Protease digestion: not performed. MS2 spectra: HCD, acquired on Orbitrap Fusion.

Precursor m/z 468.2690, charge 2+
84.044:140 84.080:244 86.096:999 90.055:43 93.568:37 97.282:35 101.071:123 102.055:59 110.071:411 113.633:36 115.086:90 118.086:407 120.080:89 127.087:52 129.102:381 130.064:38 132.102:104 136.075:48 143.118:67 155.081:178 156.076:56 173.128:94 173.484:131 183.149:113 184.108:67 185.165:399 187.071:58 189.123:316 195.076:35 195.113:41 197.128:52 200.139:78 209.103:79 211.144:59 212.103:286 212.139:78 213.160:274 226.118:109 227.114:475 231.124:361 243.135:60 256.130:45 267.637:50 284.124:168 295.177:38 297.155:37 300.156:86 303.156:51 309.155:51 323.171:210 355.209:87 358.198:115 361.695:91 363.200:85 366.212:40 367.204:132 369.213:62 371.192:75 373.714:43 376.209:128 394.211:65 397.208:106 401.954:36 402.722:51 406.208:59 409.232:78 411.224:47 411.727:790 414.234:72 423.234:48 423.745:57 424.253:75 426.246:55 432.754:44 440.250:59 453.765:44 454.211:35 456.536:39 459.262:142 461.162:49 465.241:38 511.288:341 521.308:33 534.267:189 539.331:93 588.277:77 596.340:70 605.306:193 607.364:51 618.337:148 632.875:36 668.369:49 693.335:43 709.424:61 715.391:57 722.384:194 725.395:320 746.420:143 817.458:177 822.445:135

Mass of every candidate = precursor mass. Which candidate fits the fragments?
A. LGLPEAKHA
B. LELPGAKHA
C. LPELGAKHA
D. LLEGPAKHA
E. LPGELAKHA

E, which is LPGELAKHA. Matching the b and y ions to the spectrum gives 8 for A, 9 for B, 12 for C, 8 for D and 14 for E.

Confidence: firm, 99%
Annotation: 86.10 is imm. L/I; 411.73 is y(8)^2; 227.11 is y(2); 110.07 is imm. H; 725.40 is y(7); 84.08 is imm. K-NH3; 284.12 is PGE internal; 459.26 is prec-H2O^2; 84.04 is imm. E-H2O; 822.45 is y(8); 183.15 is a(2); 397.21 is b(4); 539.33 is y(5); 355.21 is y(3); 300.16 is GEL internal; 363.20 is y(7)^2; 209.10 is y(2)-H2O; 371.19 is GELA internal; 596.34 is PGELAK internal; 369.21 is a(4); 709.42 is b(7); 211.14 is b(2); 102.06 is imm. E; 423.75 is b(8)^2; 426.25 is y(4); 402.72 is y(8)-H2O^2; 668.37 is y(6); 90.06 is y(1)
Probably mixed in: VLPNPPQAV, 2+, precursor 467.77. Ions: 118.09 is y(1); 189.12 is y(2); 213.16 is b(2); 414.23 is y(4); 424.25 is b(4); 511.29 is y(5); 521.31 is b(5); 722.38 is y(7); 746.42 is b(7); 817.46 is b(8)